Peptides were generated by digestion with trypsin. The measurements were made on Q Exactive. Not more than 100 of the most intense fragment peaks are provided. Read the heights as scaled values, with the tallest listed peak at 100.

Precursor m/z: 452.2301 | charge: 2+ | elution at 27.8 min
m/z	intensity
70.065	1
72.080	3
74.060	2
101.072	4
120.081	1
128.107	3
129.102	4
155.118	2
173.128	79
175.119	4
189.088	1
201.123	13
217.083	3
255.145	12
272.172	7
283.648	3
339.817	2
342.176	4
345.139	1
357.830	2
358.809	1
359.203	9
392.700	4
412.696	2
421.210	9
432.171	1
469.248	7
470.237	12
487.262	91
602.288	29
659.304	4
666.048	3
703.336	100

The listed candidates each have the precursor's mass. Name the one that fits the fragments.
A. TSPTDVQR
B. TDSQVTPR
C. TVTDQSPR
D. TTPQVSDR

C, that is, TVTDQSPR. Counting the matched b and y ions gives 2 for A, 4 for B, 7 for C and 1 for D.

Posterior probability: 0.99
What each peak is: 70.065 is imm(P) | 72.080 is imm(V) | 74.060 is a1 | 101.072 is imm(Q) | 173.128 is a2 | 175.119 is y1 | 189.088 is int TD-CO | 201.123 is b2 | 217.083 is int TD | 255.145 is y2-NH3 | 272.172 is y2 | 342.176 is y3-NH3 | 345.139 is int TDQ | 359.203 is y3 | 392.700 is y7-H2O²⁺ | 432.171 is int TDQS | 469.248 is y4-H2O | 470.237 is y4-NH3 | 487.262 is y4 | 602.288 is y5 | 703.336 is y6